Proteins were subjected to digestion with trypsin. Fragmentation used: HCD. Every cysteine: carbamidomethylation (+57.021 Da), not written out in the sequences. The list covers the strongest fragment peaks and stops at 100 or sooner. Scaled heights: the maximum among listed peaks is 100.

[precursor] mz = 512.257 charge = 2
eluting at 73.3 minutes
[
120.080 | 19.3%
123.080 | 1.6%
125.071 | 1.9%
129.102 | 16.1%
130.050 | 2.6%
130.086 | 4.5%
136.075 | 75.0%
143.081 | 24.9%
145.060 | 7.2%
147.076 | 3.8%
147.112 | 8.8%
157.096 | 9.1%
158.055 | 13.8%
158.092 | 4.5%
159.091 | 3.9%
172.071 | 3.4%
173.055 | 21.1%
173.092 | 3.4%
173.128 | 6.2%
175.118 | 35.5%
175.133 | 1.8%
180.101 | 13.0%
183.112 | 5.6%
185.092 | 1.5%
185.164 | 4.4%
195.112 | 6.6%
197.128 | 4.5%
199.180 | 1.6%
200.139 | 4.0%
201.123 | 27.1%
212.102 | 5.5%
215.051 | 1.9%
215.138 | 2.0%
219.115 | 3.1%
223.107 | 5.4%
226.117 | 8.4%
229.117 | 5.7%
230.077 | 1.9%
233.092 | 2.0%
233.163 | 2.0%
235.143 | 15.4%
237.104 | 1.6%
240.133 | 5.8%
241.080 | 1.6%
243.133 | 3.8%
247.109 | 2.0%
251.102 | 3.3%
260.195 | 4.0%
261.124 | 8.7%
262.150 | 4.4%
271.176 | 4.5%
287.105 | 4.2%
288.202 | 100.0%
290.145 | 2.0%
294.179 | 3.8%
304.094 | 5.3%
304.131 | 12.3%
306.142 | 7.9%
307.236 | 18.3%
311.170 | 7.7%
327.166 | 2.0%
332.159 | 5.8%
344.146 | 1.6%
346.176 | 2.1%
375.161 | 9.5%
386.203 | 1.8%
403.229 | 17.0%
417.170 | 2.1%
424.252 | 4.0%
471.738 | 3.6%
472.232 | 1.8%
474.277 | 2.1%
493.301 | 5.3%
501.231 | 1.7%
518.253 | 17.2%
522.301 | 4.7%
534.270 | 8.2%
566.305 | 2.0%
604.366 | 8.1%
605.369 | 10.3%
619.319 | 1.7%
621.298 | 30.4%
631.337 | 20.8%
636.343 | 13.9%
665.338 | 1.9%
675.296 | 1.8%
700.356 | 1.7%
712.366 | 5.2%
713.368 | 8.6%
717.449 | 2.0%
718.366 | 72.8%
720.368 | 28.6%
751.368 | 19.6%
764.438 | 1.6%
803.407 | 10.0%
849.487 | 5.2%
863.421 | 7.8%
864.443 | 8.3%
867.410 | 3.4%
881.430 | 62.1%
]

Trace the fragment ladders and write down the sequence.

In neutral form, the 2+ precursor at m/z 512.257 has a mass of 1022.499 Da.

In the y series, reading runs from the C-terminus and begins at water plus a proton (19.018):
y1 175.118: +156.100 = R
y2 288.202: +113.084 = L/I
y3 403.229: +115.027 = D
y4 518.253: +115.024 = D
y5 631.337: +113.084 = L/I
y6 718.366: +87.029 = S
y7 881.430: +163.064 = Y
The whole peptide (MH+) lies 142.08 above the last y ion, matching perhaps A + A

b ions, from the N-terminus, starting at a proton (1.007):
b 143.081: +142.074 = perhaps A + A
b 306.142: +163.061 = Y

These singly charged ions give only part of the sequence: [142.074]YSLDDLR. L stands for leucine or isoleucine, which have the same mass.

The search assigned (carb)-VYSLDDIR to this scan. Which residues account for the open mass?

(carb)-V accounts for the 142.074 gap (calc. 142.074).
The peptide's calculated mass is 1022.503 Da.

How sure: confident
Matched peaks:
175.118,y1
288.202,y2
403.229,y3
518.253,y4
631.337,y5
718.366,y6
881.430,y7
143.081,b1
306.142,b2
158.092,y1-17
271.176,y2-17
386.203,y3-17
501.231,y4-17
700.356,y6-18
863.421,y7-18
375.161,b3-18
173.128,int. SL-28
183.112,int. SL-18
201.123,int. SL
223.107,int. YS-28
229.117,int. LD
233.092,int. YS-18
251.102,int. YS
344.146,int. LDD
136.075,imm Y